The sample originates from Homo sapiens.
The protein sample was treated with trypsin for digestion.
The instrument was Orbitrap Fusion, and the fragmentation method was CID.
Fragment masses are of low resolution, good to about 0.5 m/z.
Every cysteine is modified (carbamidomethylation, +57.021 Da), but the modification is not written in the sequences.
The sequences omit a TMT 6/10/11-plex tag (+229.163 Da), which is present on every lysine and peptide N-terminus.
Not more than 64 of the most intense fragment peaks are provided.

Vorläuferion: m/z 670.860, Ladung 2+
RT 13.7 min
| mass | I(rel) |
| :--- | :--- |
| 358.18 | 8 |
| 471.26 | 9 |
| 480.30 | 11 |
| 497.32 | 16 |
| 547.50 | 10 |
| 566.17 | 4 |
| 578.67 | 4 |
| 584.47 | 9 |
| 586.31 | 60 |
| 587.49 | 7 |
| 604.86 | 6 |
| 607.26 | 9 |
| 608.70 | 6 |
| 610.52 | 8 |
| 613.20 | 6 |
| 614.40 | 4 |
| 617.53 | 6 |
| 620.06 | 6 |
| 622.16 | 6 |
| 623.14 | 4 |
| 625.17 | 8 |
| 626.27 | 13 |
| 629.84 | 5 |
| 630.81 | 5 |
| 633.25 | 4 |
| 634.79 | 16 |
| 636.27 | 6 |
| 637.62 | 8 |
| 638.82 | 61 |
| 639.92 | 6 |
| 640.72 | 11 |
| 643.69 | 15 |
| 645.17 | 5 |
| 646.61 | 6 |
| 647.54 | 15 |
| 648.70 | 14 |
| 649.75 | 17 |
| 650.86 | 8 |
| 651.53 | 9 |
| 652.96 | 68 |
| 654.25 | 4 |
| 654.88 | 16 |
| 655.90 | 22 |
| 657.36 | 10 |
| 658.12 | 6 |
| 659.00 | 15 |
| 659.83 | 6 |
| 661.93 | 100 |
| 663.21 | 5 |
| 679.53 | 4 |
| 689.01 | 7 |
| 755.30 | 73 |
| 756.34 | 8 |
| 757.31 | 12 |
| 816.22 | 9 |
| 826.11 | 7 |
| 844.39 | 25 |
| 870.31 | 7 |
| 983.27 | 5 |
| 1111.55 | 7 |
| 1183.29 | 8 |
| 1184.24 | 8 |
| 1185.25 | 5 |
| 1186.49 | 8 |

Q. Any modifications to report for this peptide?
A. No, nothing to report.

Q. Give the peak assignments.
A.
| m/z | ion |
|---|---|
| 358.18 | b2 |
| 471.26 | b3 |
| 480.30 | y4-NH3 |
| 497.32 | y4 |
| 566.17 | y5-H2O |
| 584.47 | y5 |
| 586.31 | b4 |
| 587.49 | b4 isotope |
| 625.17 | b5-H2O |
| 661.93 | precursor-H2O^2+ |
| 755.30 | y7 |
| 756.34 | y7 isotope |
| 757.31 | b6 |
| 844.39 | b7 |
| 870.31 | y8 |

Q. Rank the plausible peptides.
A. GALDGNSPPQR
Confidence: secure

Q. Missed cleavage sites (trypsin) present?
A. Zero missed sites.

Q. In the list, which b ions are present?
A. b2, b3, b4, b6 and b7.

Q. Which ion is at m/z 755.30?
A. The peak at m/z 755.30 is y7: the last 7 residues (GNSPPQR), charge 1+.